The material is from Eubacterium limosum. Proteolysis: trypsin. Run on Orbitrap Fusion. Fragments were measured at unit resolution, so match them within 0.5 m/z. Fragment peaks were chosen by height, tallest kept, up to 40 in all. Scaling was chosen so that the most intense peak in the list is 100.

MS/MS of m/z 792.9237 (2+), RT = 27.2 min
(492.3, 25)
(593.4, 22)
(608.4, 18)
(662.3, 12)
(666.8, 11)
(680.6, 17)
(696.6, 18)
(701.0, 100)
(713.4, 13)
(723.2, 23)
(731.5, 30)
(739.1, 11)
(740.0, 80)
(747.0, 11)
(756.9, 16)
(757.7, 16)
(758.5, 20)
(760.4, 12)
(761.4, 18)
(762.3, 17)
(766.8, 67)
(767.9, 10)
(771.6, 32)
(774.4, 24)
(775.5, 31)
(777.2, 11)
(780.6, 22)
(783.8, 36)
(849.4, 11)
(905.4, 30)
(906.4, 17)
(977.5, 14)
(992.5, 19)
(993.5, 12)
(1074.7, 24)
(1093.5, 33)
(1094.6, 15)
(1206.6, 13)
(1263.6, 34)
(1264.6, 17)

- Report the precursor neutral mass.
  Applying (m/z − 1.00728) × 2 yields 1583.833 Da.

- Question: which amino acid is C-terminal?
  K = lysine.

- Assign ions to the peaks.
  m/z 608.4: y5
m/z 905.4: y8 +PAE
m/z 992.5: y9 +S
m/z 1093.5: y10 +T
m/z 1206.6: y11 +L
m/z 1263.6: y12 +G
m/z 701.0: y13++ +H
m/z 757.7: y14++ +L
m/z 492.3: b5
m/z 593.4: b6 +T
m/z 977.5: b10
m/z 783.8: prec-H2O++
m/z 906.4: y8 13C
m/z 993.5: y9 13C
m/z 1094.6: y10 13C
m/z 1264.6: y12 13C

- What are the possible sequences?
  ALHGLTSPAEFNVTK 0.99